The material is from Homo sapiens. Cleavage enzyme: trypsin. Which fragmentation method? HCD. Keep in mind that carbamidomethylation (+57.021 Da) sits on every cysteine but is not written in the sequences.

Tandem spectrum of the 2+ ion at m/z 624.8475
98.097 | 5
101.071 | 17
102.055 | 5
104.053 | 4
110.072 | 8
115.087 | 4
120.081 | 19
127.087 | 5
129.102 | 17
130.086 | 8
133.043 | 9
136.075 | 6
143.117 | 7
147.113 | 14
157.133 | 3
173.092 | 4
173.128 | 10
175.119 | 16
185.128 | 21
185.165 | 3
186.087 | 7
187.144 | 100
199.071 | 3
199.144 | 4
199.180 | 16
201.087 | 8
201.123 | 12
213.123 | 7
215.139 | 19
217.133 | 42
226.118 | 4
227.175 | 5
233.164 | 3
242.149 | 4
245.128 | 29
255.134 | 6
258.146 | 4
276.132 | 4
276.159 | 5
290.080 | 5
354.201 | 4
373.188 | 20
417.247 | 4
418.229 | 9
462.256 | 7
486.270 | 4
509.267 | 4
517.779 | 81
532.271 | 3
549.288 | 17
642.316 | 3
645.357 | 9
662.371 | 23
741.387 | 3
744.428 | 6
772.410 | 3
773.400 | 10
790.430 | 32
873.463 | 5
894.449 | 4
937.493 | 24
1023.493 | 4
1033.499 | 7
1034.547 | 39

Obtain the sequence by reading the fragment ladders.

With a charge of 2+, the precursor at m/z 624.8475 amounts to 1247.680 Da as a neutral molecule.

Start at 19.018 (water plus a proton) and follow the y series from the C-terminus:
y1 147.113: +128.095 = K
y2 276.159: +129.046 = E
y 462.256: +186.097 = a gap (could be W, or S + V, in either order)
y 549.288: +87.032 = S
y 662.371: +113.083 = L/I
y 790.430: +128.059 = Q
y 937.493: +147.063 = F
y 1034.547: +97.054 = P
MH+ exceeds the last y ion by 214.14, corresponding to a gap (could be L/I + T, in either order)

Reading, N- to C-terminus: {214.14}PFQLS{186.097}EK (unresolved stretches are given as masses). Read L as L or I.

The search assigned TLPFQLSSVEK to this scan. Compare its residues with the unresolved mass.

Gap 214.14 -> TL (214.132)
Gap 186.097 -> SV (186.100)
The peptide's calculated mass is 1247.676 Da.

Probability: 99%
Identified fragments:
* 101.071 = immonium Q
* 102.055 = immonium E
* 120.081 = immonium F
* 129.102 = y1-H2O
* 130.086 = y1-NH3
* 147.113 = y1
* 173.128 = internal LS-CO
* 187.144 = a2
* 201.123 = internal LS
* 215.139 = b2
* 217.133 = internal PF-CO
* 242.149 = internal QL
* 245.128 = internal PF
* 258.146 = y2-H2O
* 276.132 = internal FQ
* 276.159 = y2
* 373.188 = internal PFQ
* 462.256 = y4
* 486.270 = internal LPFQ
* 509.267 = y9-NH3++
* 517.779 = y9++
* 549.288 = y5
* 662.371 = y6
* 773.400 = y7-NH3
* 790.430 = y7
* 937.493 = y8
* 1034.547 = y9